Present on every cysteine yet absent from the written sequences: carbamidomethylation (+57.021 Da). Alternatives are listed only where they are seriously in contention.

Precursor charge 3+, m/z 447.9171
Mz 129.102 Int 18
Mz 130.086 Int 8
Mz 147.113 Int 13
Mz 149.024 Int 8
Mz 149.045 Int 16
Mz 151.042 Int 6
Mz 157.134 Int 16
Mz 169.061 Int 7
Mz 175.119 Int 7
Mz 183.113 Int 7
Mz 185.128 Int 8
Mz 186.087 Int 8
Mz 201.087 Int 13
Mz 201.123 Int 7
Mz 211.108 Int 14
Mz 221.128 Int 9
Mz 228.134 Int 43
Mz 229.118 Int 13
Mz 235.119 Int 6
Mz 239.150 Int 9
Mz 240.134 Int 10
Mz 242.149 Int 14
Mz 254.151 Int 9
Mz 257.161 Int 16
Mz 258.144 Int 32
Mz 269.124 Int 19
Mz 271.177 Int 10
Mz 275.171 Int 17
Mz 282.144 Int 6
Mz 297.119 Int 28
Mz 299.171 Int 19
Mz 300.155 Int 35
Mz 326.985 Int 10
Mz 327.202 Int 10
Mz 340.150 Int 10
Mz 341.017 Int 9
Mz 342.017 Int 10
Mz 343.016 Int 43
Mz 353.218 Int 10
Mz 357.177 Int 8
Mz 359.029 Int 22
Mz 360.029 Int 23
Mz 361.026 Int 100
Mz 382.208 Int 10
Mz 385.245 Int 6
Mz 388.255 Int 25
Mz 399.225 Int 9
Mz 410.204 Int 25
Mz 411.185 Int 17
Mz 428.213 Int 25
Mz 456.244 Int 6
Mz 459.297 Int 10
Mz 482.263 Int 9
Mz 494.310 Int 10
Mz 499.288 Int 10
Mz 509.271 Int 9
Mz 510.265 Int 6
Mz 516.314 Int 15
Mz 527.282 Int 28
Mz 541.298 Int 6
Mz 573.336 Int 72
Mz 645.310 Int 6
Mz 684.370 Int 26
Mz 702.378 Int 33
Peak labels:
* 147.113 = y1
* 275.171 = y2
* 388.255 = y3
* 459.297 = y4
* 516.314 = y5
* 573.336 = y6
* 702.378 = y7
* 228.134 = b2
* 327.202 = b3
* 456.244 = b4
* 527.282 = b5
* 129.102 = y1-H2O
* 130.086 = y1-NH3
* 257.161 = y2-H2O
* 258.144 = y2-NH3
* 499.288 = y5-NH3
* 684.370 = y7-H2O
* 399.225 = y8-H2O^2+
* 211.108 = b2-NH3
* 509.271 = b5-H2O
* 186.087 = internal GGA
* 242.149 = internal GAL
* 282.144 = internal VEA-H2O
* 299.171 = internal GGAL
* 300.155 = internal VEA
* 357.177 = internal QVE
* 428.213 = internal QVEA
Putative peptide: VQVEAIEGGALQK (confidence 99%)
PTMs: none
Monoisotopic mass: 1340.7300 Da
Error: -0.4 ppm
Explained intensity: 50%
Residues the ladder does not order: V1-Q2

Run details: Sample from Homo sapiens. Digest: trypsin. Acquired with HCD fragmentation.